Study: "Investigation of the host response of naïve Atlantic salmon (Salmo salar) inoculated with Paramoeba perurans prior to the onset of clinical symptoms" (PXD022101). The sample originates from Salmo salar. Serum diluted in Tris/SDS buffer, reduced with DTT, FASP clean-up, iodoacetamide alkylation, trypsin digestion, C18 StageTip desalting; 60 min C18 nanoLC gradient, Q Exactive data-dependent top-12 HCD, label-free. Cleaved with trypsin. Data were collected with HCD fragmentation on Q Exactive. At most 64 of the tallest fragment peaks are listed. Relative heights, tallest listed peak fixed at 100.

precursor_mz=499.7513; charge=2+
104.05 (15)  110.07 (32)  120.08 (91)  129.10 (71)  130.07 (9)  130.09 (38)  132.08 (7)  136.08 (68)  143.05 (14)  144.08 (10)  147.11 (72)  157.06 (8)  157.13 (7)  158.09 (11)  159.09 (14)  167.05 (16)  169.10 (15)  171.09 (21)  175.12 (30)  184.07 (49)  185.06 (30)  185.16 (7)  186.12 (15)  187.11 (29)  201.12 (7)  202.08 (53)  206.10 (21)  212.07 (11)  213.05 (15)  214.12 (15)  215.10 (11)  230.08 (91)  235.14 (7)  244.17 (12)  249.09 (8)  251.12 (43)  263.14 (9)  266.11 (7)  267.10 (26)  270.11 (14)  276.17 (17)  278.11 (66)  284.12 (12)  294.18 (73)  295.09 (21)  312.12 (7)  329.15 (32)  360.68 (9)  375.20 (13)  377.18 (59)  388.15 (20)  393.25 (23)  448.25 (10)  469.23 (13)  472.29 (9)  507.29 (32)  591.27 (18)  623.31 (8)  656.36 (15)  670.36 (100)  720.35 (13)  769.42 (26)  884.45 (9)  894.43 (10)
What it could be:
1. NDVYNVFK (prob. 99%)
Modifications: none | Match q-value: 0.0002 | Source protein: Alpha-2-macroglobulin (LOC106580937, A0ABM3DLD8) | Location: 691-698
Peak assignments: 670.36 -> y(5), 230.08 -> b(2), 120.08 -> immonium F, 294.18 -> y(2), 147.11 -> y(1), 129.10 -> y(1)-H2O, 136.08 -> immonium Y, 278.11 -> int(YN), 377.18 -> int(VYN), 202.08 -> a(2), 130.09 -> y(1)-NH3, 507.29 -> y(4), 329.15 -> b(3), 187.11 -> int(DV-CO), 769.42 -> y(6), 393.25 -> y(3), 276.17 -> y(2)-H2O, 214.12 -> int(NV), 186.12 -> int(NV-CO), 213.05 -> b(2)-NH3, 215.10 -> int(DV), 212.07 -> b(2)-H2O, 884.45 -> y(7), 263.14 -> int(VY), 312.12 -> b(3)-NH3, 235.14 -> int(VY-CO)